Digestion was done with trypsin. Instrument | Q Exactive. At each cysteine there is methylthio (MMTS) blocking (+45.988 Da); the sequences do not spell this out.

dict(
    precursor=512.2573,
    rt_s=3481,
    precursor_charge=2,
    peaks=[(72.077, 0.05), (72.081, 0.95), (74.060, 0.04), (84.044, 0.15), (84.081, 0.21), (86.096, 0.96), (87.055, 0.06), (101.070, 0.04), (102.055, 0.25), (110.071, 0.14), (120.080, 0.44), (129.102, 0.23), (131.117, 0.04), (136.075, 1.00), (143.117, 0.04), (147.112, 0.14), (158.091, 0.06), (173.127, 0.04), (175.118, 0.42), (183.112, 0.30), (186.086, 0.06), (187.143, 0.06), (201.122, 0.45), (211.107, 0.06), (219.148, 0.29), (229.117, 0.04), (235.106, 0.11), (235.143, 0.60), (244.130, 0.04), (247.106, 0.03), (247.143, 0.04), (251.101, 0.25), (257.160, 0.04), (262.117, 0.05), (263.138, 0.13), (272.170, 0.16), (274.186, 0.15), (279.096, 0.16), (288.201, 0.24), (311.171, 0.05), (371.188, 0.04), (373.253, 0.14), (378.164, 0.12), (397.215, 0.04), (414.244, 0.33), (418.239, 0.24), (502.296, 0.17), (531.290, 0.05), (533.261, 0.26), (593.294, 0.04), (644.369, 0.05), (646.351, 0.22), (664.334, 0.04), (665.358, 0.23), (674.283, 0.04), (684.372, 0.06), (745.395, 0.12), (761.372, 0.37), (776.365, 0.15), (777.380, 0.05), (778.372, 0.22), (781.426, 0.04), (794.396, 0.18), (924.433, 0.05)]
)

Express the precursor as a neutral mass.
Multiplying (m/z − 1.00728) by 2 gives a neutral mass of 1022.500 Da.

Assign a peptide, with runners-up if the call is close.
VYDIN[Deamidated]GSVR
P(correct): 0.99

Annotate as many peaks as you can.
72.081 (V immonium); 86.096 (L/I immonium); 136.075 (Y immonium); 158.091 (y1-NH3); 175.118 (y1); 201.122 (int. DI-CO); 229.117 (int. DI); 235.143 (a2); 244.130 (int. GSV); 251.101 (int. YD-CO); 257.160 (y2-NH3); 263.138 (b2); 274.186 (y2); 279.096 (int. YD); 378.164 (b3); 418.239 (y4); 533.261 (y5); 646.351 (y6); 761.372 (y7); 924.433 (y8)

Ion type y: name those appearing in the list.
y1, y2, y4, y5, y6, y7 and y8.

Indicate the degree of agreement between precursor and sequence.
Theory gives m/z 512.2589; the error is then -3.2 ppm.

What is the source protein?
DNA topoisomerase 2 (TOP2, P06786), residues 223 to 231.

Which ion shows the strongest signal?
That's Y immonium at m/z 136.075, in other words the immonium ion of tyrosine.